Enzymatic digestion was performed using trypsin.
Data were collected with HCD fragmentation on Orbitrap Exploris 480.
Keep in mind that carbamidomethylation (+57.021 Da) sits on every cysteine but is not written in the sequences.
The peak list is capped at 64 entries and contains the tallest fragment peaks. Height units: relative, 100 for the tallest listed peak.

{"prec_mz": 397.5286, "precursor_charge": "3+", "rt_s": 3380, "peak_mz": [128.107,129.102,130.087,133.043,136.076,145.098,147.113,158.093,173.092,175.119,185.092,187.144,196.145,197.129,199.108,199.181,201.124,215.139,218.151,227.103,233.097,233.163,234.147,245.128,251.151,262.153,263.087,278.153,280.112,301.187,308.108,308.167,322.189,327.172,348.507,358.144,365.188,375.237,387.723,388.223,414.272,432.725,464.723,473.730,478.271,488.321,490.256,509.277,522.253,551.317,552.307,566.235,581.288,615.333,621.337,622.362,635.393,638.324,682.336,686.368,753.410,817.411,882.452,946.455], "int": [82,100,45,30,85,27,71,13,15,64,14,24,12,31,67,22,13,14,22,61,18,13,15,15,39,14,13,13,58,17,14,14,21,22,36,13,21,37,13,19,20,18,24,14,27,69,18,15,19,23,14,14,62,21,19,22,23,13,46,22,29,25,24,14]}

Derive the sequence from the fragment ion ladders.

Precursor (3+) at m/z 397.5286: neutral mass 1189.564 Da.

y series, C-terminal residue first, counted from water plus a proton (19.018):
y1 147.113: +128.095 = K
y2 218.151: +71.038 = A
y3 365.188: +147.037 = M(+15.99)
y4 478.271: +113.083 = L/I
y5 615.333: +137.062 = H
y6 686.368: +71.035 = A
y7 817.411: +131.043 = M
y8 946.455: +129.044 = E
Subtract the last y ion from the whole peptide (MH+): 244.12 = possibly F + P, or L/I + M

From these steps alone: (244.12 Da)EMAHLM[+15.9949]AK. Read L as L or I.

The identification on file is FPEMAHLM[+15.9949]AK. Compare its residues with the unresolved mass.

FP accounts for the 244.12 gap (calc. 244.121).
The peptide's calculated mass is 1189.562 Da.

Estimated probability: 99%
What each peak is: y1-H2O 129.102 | y1-NH3 130.087 | y1 147.113 | y2-NH3 201.124 | y2 218.151 | b2 245.128 | y3-CH4SO 301.187 | y5++ 308.167 | y9+++ 348.507 | y3 365.188 | y4-CH4SO 414.272 | y8-H2O++ 464.723 | y8++ 473.730 | y4 478.271 | y9-CH4SO++ 490.256 | y9++ 522.253 | y5 615.333 | y6 686.368 | y7-CH4SO 753.410 | y7 817.411 | y8-CH4SO 882.452 | y8 946.455